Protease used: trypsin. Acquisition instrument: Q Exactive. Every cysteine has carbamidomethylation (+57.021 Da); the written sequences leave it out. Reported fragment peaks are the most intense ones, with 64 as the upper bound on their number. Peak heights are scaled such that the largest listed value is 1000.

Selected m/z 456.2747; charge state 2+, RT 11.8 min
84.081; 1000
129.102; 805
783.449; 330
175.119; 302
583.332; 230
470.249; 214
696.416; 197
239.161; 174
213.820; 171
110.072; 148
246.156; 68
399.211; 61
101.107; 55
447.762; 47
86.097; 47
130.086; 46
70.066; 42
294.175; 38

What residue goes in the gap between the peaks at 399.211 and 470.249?
The match is alanine (A): gap 71.038, residue mass 71.037.

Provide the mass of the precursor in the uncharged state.
The expression (m/z − 1.00728) × 2 evaluates to 910.535 Da.

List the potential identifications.
- KSLLASHR (99%)

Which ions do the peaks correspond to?
175.119 [y1], 399.211 [y3], 470.249 [y4], 583.332 [y5], 696.416 [y6], 783.449 [y7], 101.107 [a1], 447.762 [prec-NH3++], 84.081 [immonium K-NH3], 86.097 [immonium L/I], 110.072 [immonium H]